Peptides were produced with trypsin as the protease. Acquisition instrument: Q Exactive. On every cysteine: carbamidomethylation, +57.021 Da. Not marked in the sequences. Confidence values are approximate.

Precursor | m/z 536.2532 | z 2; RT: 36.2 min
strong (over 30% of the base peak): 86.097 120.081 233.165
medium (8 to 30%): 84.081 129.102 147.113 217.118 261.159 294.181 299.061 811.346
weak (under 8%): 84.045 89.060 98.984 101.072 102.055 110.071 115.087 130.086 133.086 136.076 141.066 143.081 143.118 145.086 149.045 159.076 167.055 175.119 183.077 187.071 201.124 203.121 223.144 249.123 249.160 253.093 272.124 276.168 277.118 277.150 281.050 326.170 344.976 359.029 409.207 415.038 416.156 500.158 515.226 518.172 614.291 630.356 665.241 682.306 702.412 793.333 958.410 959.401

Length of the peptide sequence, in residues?
Length: 9 residues.

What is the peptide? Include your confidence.
LFEGSEN(+0.98)FK
Confidence: 99%

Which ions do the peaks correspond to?
E-H2O immonium (84.045), K-NH3 immonium (84.081), L/I immonium (86.097), E immonium (102.055), F immonium (120.081), y(1)-H2O (129.102), y(1)-NH3 (130.086), y(1) (147.113), internal EG-CO (159.076), internal EG (187.071), a(2) (233.165), internal FE-CO (249.123), b(2) (261.159), y(2)-H2O (276.168), internal FE (277.118), y(2) (294.181), y(3) (409.207), y(6) (682.306), y(7)-H2O (793.333), y(7) (811.346), y(8) (958.410)

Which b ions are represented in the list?
b2.